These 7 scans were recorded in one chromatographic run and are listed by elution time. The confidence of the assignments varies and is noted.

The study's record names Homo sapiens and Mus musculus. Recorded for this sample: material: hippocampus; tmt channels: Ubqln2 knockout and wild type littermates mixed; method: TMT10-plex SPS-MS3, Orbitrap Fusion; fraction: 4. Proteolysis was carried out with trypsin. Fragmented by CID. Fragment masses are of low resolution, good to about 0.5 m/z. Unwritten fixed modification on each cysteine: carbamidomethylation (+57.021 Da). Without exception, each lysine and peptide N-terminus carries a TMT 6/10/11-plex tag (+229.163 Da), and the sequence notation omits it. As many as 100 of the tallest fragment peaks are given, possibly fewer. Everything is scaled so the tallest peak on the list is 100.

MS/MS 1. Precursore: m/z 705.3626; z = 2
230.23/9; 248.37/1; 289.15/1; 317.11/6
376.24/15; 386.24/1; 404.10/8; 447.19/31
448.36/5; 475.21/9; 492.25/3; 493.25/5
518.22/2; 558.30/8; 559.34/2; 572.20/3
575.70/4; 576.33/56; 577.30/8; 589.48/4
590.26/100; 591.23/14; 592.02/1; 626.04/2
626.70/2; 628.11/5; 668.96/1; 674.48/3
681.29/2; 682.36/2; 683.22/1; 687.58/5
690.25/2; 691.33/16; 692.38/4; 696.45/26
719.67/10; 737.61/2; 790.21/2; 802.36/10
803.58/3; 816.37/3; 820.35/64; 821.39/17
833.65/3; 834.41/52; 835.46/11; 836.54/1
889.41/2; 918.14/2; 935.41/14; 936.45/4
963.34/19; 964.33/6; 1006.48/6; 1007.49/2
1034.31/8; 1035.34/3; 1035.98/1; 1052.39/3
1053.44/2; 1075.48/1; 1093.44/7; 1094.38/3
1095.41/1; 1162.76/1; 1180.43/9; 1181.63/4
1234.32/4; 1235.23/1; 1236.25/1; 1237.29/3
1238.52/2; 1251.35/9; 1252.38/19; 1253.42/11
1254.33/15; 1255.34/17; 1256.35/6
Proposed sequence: SSAN[+0.9840]EDEAK, very strong, 99%
Labelled peaks:
* 576.33 = y3
* 691.33 = y4
* 820.35 = y5
* 935.41 = y6
* 1006.48 = y7
* 1093.44 = y8
* 317.11 = b1
* 404.10 = b2
* 475.21 = b3
* 590.26 = b4
* 834.41 = b6
* 963.34 = b7
* 1034.31 = b8
* 558.30 = y3-H2O
* 802.36 = y5-H2O
* 1075.48 = y8-H2O
* 572.20 = b4-H2O
* 816.37 = b6-H2O
* 289.15 = a1
* 376.24 = y1 or a2
* 447.19 = a3 or y2
* 696.45 = precursor-H2O++
* 577.30 = y3 isotope
* 591.23 = b4 isotope
* 692.38 = y4 isotope
* 821.39 = y5 isotope
* 835.46 = b6 isotope
* 936.45 = y6 isotope
* 964.33 = b7 isotope
* 1007.49 = y7 isotope
* 1035.34 = b8 isotope
* 1094.38 = y8 isotope

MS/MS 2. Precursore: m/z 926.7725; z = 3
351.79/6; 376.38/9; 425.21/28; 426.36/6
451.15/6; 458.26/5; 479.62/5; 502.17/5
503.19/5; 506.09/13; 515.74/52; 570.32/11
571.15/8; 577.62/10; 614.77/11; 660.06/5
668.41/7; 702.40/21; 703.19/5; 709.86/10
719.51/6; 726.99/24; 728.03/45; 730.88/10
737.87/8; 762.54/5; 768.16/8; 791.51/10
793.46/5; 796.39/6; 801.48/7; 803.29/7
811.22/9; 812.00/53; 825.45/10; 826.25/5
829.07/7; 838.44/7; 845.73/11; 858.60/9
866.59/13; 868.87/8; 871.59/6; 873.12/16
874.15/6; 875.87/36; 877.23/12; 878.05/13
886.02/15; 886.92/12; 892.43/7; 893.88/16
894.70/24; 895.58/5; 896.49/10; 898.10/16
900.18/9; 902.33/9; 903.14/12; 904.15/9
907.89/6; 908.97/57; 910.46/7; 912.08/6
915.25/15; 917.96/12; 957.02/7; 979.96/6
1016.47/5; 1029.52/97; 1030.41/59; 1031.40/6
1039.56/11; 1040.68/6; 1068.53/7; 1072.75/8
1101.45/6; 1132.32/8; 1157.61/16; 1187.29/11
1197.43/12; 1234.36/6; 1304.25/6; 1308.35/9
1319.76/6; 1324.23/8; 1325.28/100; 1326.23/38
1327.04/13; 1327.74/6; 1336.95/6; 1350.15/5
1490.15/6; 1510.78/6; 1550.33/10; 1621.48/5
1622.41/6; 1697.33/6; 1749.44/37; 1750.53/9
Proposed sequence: SEMCEN[+0.9840]SEQPQAQPETPTQK, strong, 90%
Labelled peaks:
* 376.38 = y1
* 702.40 = y4
* 351.79 = y4++
* 1029.52 = y7
* 515.74 = y7++
* 1157.61 = y8
* 614.77 = y9++
* 791.51 = y12++
* 957.02 = y15++
* 1101.45 = y17++
* 1068.53 = b7
* 1197.43 = b8
* 1621.48 = b12
* 811.22 = b12++
* 866.59 = b13-H2O++
* 1030.41 = y7 isotope
* 1622.41 = b12 isotope

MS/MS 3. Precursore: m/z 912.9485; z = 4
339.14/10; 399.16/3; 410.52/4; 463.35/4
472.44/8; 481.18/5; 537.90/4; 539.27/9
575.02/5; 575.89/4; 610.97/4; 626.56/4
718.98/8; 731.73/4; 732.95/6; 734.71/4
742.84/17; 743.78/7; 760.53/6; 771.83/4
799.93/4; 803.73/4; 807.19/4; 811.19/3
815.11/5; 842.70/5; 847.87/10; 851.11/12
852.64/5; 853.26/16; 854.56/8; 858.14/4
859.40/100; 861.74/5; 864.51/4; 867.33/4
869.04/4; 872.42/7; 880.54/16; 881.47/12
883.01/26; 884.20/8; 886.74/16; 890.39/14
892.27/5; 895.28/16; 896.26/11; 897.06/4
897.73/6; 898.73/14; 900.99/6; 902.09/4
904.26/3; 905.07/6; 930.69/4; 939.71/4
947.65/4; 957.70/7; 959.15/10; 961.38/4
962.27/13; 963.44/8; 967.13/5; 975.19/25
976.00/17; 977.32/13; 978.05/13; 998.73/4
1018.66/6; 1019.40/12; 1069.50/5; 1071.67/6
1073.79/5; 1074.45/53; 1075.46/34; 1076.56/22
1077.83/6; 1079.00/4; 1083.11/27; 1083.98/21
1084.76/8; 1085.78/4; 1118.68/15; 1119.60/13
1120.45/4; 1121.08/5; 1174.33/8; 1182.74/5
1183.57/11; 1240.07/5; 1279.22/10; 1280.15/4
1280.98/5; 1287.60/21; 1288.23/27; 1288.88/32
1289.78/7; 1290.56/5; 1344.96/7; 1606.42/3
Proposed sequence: QAQSSTEIPLQAESGQGTEEEAAKDGEENR picked at isotope +1, strong, 85%
Labelled peaks:
* 975.19 = y16++
* 1018.66 = y17++
* 1083.11 = y18++
* 1118.68 = y19++
* 1182.74 = y20++
* 1287.60 = y22++
* 961.38 = b7
* 1074.45 = b8
* 539.27 = b3-H2O or y7++
* 1075.46 = b8 isotope

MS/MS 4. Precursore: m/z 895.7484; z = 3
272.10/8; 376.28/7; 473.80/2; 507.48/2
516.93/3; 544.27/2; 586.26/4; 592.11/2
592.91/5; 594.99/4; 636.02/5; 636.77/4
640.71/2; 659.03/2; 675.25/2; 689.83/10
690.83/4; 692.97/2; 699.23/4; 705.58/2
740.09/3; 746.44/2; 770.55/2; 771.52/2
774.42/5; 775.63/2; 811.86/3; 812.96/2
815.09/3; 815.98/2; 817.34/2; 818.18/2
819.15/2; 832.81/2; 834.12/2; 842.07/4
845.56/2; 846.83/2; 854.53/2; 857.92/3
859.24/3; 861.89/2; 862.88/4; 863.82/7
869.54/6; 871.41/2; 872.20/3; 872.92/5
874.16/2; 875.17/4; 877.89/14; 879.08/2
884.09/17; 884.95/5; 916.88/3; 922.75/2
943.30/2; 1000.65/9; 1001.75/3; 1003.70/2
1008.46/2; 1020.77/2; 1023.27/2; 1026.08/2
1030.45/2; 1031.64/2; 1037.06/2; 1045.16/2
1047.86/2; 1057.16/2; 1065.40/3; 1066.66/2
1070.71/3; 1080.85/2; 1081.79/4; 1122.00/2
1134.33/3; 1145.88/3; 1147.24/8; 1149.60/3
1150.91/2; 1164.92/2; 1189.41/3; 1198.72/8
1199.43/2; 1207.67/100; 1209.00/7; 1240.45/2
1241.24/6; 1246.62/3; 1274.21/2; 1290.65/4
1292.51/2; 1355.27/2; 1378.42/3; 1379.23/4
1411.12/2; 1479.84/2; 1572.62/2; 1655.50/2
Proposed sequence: DAQMVHSN[+0.9840]ALNEDTQDELGDPR, moderate, 80%; or DAQMVHSNALN[+0.9840]EDTQDELGDPR, very weak, 15%
Labelled peaks under the best match:
* 272.10 = y2
* 1030.45 = y9
* 774.42 = b5
* 592.91 = b9++
* 1000.65 = b16++
* 1207.67 = b20++
* 1031.64 = y9 isotope

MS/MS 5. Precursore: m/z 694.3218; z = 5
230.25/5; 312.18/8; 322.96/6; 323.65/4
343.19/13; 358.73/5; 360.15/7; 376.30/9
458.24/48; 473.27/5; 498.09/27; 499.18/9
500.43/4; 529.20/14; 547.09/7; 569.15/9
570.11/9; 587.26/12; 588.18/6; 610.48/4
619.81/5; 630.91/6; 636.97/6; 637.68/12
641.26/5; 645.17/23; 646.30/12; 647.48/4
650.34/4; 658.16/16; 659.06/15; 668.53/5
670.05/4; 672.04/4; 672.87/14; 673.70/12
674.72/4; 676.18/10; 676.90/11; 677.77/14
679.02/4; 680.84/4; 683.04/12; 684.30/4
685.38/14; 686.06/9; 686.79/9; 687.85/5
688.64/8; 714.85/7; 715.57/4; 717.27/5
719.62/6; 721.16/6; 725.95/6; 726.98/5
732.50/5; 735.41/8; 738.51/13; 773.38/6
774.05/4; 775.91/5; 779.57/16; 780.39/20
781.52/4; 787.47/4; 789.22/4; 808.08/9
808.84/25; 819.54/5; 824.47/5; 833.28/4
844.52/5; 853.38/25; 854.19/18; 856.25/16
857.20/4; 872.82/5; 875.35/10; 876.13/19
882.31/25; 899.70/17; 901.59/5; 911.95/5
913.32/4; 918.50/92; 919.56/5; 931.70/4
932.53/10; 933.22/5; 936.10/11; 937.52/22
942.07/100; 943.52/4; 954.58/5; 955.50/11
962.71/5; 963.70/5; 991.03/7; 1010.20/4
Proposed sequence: DQGGAGEGLSRNAN[+0.9840]GFPYREEEEGAFGEHR picked at isotope +1, moderate, 70%; or DQGGAGEGLSRN[+0.9840]ANGFPYREEEEGAFGEHR picked at isotope +1, very weak, 20%
Labelled peaks under the best match:
* 312.18 = y2
* 498.09 = y4
* 645.17 = y5
* 773.38 = y7
* 853.38 = y14++
* 955.50 = y16++
* 473.27 = b2
* 587.26 = b4
* 658.16 = b5
* 779.57 = b14++
* 808.08 = b15++
* 569.15 = b4-H2O
* 918.50 = y24+++ or y15-NH3++
* 499.18 = y4 isotope
* 588.18 = b4 isotope
* 646.30 = y5 isotope

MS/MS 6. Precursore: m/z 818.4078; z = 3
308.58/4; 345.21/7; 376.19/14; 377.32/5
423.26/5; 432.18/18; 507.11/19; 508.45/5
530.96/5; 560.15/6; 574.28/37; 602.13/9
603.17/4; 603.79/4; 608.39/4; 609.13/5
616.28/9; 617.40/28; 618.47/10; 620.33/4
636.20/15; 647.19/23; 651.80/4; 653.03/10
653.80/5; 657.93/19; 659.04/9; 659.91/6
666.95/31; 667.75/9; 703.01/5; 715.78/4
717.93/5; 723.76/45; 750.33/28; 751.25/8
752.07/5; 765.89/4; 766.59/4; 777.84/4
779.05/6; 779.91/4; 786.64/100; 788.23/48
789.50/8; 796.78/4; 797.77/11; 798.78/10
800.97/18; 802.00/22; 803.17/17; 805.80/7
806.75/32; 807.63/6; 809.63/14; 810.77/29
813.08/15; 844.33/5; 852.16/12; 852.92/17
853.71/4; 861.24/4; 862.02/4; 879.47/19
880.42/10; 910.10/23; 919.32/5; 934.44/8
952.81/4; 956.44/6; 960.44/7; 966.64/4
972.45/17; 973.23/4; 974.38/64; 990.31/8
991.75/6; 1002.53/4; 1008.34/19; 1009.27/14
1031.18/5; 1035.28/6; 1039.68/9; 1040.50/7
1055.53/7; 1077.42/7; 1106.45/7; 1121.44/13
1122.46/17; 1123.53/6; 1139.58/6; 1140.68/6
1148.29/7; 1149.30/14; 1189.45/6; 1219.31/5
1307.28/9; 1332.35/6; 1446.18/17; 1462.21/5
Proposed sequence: N[+0.9840]RDVEMGNSVIEENEMK, moderate, 80%; or NR[+0.9840]DVEMGNSVIEENEMK, very weak, 5%
Labelled peaks under the best match:
* 376.19 = y1
* 507.11 = y2
* 636.20 = y3
* 750.33 = y4
* 879.47 = y5
* 1008.34 = y6
* 1121.44 = y7
* 919.32 = y14++
* 345.21 = b1
* 616.28 = b3
* 844.33 = b5
* 617.40 = b9++
* 666.95 = b10++
* 723.76 = b11++
* 788.23 = b12++
* 852.16 = b13++
* 974.38 = b15++
* 1039.68 = b16++
* 657.93 = b10-H2O++
* 377.32 = y1 isotope
* 751.25 = y4 isotope
* 880.42 = y5 isotope
* 1009.27 = y6 isotope

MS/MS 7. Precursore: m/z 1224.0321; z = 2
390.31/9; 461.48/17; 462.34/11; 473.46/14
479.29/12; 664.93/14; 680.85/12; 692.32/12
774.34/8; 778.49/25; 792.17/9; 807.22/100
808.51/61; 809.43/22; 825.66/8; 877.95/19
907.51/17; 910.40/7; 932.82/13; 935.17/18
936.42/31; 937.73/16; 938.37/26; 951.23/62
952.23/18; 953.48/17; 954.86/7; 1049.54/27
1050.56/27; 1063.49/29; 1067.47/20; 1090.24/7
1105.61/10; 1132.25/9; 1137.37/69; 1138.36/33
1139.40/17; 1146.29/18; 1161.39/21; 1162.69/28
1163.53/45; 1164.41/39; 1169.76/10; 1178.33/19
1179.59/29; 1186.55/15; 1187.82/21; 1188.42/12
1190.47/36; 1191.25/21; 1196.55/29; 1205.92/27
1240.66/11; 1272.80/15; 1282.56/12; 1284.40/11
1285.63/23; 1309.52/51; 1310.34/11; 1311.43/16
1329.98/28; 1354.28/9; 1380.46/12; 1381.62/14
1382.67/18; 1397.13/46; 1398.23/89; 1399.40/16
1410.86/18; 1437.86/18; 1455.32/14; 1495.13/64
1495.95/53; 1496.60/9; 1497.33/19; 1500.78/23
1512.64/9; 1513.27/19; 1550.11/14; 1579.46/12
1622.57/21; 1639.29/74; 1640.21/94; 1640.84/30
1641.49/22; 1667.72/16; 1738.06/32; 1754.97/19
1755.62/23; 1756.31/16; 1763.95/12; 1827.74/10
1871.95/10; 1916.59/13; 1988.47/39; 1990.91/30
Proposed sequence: CAACDEIIFADECTEAEGR picked at isotope +1, very strong, 99%
Labelled peaks:
* 951.23 = y8
* 1137.37 = y10
* 1284.40 = y11
* 877.95 = y15++
* 390.31 = b1
* 692.32 = b4
* 807.22 = b5
* 936.42 = b6
* 1049.54 = b7
* 1162.69 = b8
* 1309.52 = b9
* 1622.57 = y14-NH3
* 1380.46 = b10 or y12-NH3
* 952.23 = y8 isotope
* 1138.36 = y10 isotope
* 1310.34 = b9 isotope